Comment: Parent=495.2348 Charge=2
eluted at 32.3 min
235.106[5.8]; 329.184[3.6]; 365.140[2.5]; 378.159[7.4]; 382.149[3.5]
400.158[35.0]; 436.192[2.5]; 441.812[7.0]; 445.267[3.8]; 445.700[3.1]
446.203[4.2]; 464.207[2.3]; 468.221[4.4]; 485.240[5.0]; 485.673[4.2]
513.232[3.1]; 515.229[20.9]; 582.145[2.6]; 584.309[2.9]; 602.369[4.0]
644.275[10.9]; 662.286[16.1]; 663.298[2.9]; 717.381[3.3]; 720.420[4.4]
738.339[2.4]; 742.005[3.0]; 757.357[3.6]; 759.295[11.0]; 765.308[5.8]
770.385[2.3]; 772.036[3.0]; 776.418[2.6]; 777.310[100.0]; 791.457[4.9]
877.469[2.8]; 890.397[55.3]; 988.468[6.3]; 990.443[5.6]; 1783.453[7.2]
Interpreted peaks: y6 = 777.310; y7 = 890.397; DFH internal = 400.158; y5 = 662.286; y6-H2O = 759.295; y5-H2O = 644.275; y3 = 378.159; y7++ = 445.700
Putative peptide: VIDFHPFD [very strong]
Modified residues: none
Formula: C48H64N10O13
Monoisotopic mass: 988.4654 Da
Precursor error: -10.5 ppm
Explained intensity: 63%
Backbone bonds with an ion: 4 of 7
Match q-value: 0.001
Protein match: Plasma membrane ATPase (PDIGIT_LOCUS4206, A0A9W4U9A9)
Position in protein: 454-461
Protein's organism: Periconia digitata
Precursor neutral mass: 988.455 Da

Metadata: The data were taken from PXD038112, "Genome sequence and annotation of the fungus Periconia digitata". organism=Periconia digitata. The sample: strain: Y3 (CNCM I-4278); material: mycelium. Proteolysis: trypsin. Recorded on timsTOF Pro.